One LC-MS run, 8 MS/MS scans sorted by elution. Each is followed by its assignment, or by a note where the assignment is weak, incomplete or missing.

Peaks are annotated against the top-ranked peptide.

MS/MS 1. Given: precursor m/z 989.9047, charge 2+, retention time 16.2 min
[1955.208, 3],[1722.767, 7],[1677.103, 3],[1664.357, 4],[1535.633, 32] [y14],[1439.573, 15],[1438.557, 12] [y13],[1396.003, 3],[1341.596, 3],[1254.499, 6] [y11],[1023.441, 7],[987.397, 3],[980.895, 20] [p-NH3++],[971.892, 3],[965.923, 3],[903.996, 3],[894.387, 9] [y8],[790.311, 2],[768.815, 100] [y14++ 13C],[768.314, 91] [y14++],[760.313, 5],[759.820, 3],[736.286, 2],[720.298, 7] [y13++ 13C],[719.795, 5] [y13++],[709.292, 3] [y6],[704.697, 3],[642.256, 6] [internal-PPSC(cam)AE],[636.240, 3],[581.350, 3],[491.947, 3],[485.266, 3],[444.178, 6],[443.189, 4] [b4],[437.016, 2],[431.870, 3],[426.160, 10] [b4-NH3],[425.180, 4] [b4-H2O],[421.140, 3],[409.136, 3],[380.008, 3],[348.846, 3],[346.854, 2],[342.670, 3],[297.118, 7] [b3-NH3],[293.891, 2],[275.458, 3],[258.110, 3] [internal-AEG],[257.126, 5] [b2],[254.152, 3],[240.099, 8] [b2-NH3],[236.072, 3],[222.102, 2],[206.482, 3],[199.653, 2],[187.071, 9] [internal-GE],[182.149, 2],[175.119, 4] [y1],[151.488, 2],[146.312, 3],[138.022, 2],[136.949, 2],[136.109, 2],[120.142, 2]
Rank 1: QQGEPPSC(cam)AEGQSC(cam)ASER as its M+1 isotope
ID confidence: 90%

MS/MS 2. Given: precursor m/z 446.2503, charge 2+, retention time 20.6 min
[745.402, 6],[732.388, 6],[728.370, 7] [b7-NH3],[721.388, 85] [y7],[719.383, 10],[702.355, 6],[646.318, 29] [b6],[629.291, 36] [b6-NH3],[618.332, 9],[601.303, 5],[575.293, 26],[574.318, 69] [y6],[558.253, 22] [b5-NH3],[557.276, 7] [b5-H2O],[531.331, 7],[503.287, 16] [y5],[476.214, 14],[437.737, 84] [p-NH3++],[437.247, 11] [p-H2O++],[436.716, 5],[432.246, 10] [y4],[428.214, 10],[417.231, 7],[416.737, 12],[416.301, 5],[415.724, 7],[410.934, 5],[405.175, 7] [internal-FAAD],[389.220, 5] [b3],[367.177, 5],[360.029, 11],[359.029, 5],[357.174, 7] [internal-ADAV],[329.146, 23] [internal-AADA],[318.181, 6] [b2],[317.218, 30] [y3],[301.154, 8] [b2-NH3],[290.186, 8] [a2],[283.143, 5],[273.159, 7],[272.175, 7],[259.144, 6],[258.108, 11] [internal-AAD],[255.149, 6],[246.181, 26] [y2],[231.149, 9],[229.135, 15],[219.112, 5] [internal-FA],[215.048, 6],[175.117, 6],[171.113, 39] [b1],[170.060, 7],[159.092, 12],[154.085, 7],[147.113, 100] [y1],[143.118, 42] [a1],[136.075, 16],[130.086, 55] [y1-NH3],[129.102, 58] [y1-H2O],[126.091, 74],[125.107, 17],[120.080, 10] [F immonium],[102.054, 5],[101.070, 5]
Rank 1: (ac)-KFAADAVK
ID confidence: 99%

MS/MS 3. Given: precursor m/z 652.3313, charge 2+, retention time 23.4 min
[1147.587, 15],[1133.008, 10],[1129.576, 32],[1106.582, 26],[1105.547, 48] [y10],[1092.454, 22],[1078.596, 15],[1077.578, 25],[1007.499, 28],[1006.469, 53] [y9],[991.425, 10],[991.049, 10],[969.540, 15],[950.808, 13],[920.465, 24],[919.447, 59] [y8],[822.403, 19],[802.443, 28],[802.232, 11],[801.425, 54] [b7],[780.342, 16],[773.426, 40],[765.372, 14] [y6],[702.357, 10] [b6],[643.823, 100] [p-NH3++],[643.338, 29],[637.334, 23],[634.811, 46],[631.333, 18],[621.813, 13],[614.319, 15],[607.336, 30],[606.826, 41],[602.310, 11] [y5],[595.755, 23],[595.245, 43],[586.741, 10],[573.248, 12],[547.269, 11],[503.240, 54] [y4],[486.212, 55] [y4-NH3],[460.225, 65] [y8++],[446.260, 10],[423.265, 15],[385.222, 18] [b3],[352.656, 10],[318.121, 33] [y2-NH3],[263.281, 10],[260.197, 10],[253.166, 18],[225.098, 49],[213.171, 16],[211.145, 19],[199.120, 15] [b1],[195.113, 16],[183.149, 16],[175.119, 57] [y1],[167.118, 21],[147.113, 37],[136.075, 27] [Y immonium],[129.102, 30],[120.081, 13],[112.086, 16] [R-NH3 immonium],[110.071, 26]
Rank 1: (ac)-RVSPGYVPAC(cam)R
ID confidence: 99%

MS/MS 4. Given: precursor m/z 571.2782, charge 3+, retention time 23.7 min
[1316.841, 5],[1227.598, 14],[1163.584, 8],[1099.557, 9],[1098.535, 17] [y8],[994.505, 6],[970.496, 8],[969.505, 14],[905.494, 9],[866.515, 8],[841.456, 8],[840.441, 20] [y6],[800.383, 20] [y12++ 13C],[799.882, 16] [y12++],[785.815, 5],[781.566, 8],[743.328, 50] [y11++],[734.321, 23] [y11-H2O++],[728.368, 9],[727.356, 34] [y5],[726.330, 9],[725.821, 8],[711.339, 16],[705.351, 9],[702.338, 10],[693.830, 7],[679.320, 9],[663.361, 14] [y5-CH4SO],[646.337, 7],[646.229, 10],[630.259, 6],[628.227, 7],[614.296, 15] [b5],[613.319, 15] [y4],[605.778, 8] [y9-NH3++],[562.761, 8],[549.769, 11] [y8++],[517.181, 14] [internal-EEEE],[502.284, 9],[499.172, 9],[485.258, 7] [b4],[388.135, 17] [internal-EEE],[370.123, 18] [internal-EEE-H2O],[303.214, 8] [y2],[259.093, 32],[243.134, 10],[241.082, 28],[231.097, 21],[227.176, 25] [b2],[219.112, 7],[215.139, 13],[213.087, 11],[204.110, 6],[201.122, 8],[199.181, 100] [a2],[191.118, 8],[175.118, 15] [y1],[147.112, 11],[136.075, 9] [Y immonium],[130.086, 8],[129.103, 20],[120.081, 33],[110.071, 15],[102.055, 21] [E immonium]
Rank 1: IIEEEEEINYM(ox)KR
ID confidence: 99%

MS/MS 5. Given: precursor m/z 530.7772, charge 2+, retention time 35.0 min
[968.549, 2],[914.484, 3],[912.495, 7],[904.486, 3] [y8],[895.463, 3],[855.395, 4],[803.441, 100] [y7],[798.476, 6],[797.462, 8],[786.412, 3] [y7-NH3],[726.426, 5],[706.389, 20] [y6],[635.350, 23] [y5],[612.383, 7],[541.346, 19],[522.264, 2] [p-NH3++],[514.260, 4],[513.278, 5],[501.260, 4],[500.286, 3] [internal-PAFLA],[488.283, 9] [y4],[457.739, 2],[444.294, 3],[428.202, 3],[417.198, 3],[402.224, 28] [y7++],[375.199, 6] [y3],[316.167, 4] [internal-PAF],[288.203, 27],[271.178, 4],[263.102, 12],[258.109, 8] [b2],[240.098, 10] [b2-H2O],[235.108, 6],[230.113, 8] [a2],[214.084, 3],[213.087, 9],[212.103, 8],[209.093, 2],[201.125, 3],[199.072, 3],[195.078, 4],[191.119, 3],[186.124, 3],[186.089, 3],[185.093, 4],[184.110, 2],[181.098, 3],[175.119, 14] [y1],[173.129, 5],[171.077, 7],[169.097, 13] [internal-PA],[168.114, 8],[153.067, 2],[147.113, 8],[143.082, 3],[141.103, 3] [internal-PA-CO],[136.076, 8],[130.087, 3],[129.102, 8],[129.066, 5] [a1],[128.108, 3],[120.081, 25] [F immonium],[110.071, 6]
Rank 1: (ac)-NTPAFLAER
ID confidence: 99%

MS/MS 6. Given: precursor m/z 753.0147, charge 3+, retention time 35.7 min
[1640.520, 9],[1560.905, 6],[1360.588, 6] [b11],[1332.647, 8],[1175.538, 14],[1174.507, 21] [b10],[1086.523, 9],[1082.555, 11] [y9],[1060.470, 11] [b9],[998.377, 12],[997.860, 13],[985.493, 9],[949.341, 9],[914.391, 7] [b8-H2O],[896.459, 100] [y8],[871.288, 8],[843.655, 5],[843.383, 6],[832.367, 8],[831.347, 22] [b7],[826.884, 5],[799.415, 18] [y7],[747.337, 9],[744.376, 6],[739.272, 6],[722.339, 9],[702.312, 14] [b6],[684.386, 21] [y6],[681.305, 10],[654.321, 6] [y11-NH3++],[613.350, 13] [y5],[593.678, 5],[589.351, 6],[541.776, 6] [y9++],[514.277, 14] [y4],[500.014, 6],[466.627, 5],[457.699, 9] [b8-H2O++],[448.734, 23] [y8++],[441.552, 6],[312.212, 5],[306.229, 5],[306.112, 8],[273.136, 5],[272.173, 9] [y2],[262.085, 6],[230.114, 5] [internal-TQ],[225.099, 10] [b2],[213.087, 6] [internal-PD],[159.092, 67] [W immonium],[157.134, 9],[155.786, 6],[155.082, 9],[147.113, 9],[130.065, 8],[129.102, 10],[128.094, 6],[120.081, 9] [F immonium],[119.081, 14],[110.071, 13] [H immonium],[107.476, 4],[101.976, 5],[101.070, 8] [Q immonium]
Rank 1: HSGFC(cam)LETQNWPDAVNQPR as its M+1 isotope
ID confidence: 90%

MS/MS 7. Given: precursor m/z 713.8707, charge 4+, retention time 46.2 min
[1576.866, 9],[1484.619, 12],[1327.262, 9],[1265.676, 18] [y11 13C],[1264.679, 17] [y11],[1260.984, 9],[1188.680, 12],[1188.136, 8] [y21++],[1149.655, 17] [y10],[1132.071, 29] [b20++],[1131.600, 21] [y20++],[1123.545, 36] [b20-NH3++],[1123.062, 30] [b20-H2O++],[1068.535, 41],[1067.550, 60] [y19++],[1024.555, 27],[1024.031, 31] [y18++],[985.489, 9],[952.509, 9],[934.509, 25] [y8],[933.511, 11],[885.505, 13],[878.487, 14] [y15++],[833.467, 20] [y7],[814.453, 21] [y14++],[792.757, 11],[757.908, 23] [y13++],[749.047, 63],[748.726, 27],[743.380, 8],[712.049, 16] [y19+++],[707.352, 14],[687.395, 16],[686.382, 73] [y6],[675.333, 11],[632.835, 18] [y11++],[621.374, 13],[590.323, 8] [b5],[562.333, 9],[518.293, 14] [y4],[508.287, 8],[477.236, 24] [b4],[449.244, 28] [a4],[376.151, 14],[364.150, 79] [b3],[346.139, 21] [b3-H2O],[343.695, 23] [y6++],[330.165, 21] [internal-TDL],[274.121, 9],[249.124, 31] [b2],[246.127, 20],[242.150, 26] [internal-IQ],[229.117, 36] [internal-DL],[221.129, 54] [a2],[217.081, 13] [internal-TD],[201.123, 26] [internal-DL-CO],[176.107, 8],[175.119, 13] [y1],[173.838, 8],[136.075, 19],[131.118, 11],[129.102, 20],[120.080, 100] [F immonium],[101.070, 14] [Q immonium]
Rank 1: FTDLIQSGSFQLHLDSKTFPAETIR as its M+1 isotope
ID confidence: 90%

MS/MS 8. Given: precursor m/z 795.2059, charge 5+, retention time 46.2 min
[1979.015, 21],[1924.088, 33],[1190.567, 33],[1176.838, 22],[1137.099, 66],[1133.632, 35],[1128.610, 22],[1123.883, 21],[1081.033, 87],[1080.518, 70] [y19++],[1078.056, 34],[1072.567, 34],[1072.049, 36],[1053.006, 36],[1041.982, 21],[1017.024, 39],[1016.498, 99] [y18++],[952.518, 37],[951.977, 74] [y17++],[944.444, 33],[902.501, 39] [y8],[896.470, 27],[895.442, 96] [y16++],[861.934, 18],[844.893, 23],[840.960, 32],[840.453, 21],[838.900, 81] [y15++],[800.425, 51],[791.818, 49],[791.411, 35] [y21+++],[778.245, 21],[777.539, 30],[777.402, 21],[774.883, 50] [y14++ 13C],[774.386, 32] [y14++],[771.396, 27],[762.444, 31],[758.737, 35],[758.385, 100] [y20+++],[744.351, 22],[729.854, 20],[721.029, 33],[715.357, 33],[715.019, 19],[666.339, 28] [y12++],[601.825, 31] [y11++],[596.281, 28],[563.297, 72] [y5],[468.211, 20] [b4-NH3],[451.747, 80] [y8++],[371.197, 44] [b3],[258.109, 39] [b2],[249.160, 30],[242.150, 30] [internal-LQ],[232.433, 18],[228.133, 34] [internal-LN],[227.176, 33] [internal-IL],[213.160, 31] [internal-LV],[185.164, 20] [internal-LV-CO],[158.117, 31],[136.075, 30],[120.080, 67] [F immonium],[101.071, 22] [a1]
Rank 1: QELNEPPKQSTSFLVLQEILESEEKGDPNKPSGFR as its M+1 isotope
ID confidence: 40%
Runners-up: QELN(deam)EPPKQSTSFLVLQEILESEEKGDPNKPSGFR 30%; QELNEPPKQ(deam)STSFLVLQEILESEEKGDPNKPSGFR 15%; QELNEPPKQSTSFLVLQ(deam)EILESEEKGDPNKPSGFR 10%

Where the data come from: Source species: Homo sapiens. Cleaved with trypsin. Fragmentation by HCD.